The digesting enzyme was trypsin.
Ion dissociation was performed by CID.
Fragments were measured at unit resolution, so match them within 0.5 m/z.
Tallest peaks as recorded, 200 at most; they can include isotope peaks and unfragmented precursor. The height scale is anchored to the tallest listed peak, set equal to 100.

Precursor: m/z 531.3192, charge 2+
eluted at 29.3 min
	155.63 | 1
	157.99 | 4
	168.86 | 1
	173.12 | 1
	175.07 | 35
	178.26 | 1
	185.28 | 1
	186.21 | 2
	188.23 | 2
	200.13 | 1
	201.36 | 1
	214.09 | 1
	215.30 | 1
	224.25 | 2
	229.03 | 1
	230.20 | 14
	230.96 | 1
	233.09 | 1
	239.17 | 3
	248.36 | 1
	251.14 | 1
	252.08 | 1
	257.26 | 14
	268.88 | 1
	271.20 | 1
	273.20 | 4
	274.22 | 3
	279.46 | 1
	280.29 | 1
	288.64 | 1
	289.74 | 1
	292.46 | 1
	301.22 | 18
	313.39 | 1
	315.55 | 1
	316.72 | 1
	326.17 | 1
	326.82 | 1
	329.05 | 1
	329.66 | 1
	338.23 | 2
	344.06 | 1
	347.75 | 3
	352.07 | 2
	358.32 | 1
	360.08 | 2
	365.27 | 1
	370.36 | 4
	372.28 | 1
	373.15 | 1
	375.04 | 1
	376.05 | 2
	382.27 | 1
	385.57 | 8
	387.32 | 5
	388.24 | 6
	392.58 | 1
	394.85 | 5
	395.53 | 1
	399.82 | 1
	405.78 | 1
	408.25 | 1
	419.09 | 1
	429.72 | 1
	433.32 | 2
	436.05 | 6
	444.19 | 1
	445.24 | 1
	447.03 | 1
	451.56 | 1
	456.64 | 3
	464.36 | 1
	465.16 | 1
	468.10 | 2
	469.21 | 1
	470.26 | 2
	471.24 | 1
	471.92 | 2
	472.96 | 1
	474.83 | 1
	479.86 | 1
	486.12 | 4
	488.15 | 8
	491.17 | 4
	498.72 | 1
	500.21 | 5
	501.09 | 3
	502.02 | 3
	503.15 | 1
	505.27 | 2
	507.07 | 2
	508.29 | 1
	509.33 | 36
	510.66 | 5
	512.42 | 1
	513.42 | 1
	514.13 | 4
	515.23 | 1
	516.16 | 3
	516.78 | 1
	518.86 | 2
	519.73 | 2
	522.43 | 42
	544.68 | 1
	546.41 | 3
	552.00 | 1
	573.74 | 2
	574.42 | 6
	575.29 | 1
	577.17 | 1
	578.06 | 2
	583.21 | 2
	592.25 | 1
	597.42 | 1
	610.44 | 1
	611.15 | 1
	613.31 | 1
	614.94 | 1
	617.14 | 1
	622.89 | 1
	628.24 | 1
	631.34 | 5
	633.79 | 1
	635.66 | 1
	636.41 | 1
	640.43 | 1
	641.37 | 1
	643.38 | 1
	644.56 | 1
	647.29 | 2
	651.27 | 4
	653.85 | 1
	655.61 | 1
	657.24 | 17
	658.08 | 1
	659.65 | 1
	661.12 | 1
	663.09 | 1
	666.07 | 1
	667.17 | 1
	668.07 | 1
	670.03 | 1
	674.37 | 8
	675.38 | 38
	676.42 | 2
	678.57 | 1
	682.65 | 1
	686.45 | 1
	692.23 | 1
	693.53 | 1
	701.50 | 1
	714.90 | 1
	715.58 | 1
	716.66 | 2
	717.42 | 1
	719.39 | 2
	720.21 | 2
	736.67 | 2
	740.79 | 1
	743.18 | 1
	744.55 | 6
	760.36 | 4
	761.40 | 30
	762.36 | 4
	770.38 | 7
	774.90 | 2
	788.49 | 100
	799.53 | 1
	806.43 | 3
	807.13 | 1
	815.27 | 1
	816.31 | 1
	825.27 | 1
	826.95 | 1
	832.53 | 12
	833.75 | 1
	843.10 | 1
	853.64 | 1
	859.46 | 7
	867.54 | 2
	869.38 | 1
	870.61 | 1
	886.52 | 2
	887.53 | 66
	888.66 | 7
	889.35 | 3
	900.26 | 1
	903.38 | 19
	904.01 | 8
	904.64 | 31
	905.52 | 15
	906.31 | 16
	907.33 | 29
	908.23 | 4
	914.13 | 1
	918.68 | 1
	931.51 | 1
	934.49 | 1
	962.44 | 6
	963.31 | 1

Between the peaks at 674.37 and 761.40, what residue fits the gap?
The residue matching the gap of 87.03 is serine (S), residue mass 87.03.

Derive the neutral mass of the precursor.
From (m/z − 1.00728) × 2 we get 1060.624 Da.

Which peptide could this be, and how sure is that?
1. [TMT6plex]-ASWTLVR - 99%

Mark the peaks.
175.07  y(1)
257.26  y(2)-17
273.20  a(1)
274.22  y(2)
301.22  b(1)
387.32  y(3)
388.24  b(2)
488.15  y(4)
522.43  parent-18(2+)
546.41  a(3)
574.42  b(3)
575.29  b(3) iso1
657.24  b(4)-18 or y(5)-17
674.37  y(5)
675.38  b(4)
676.42  b(4) iso1
761.40  y(6)
762.36  y(6) iso1
770.38  b(5)-18
788.49  b(5)
887.53  b(6)
888.66  b(6) iso1

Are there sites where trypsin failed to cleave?
Missed sites: 0.

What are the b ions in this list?
b1, b2, b3, b4, b5 and b6.

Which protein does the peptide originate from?
BCAS3 microtubule associated cell migration factor (BCAS3, Q9H6U6, Homo sapiens), residues 652 to 658; the same sequence is also encoded elsewhere (other genes: 1).